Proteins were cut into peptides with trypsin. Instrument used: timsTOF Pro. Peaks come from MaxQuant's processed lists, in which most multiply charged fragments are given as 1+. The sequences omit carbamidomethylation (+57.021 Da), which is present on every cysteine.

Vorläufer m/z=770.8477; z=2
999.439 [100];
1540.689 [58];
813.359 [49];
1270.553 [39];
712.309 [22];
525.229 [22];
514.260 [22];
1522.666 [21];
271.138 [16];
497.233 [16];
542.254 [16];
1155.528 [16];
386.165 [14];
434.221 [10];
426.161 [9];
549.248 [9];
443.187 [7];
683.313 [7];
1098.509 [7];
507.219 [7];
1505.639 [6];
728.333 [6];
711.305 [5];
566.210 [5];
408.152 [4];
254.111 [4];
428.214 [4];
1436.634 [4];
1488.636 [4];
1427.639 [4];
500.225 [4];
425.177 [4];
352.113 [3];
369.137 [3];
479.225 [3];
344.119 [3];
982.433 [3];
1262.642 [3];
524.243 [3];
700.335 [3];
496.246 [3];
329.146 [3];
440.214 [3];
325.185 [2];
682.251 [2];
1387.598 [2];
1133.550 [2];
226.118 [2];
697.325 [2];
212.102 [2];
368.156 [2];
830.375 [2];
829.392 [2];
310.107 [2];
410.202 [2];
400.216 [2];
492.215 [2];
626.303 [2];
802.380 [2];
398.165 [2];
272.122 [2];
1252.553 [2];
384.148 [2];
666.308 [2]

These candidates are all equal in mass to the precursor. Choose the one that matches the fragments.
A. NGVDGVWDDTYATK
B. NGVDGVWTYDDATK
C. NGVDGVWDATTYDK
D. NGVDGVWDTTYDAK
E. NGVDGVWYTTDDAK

Choose B, NGVDGVWTYDDATK. The b and y ion matches total 11 for A, 14 for B, 11 for C, 12 for D and 12 for E.

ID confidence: 99%
Fragment matches:
434.221,y4
549.248,y5
712.309,y6
813.359,y7
999.439,y8
500.225,y8++
1098.509,y9
1155.528,y10
1270.553,y11
271.138,b3
386.165,b4
443.187,b5
542.254,b6
728.333,b7
1252.553,y11-H2O
254.111,b3-NH3
368.156,b4-H2O
369.137,b4-NH3
425.177,b5-H2O
426.161,b5-NH3
524.243,b6-H2O
525.229,b6-NH3
711.305,b7-NH3
514.260,a6
700.335,a7
1540.689,precursor
272.122,internal GVD
329.146,internal GVDG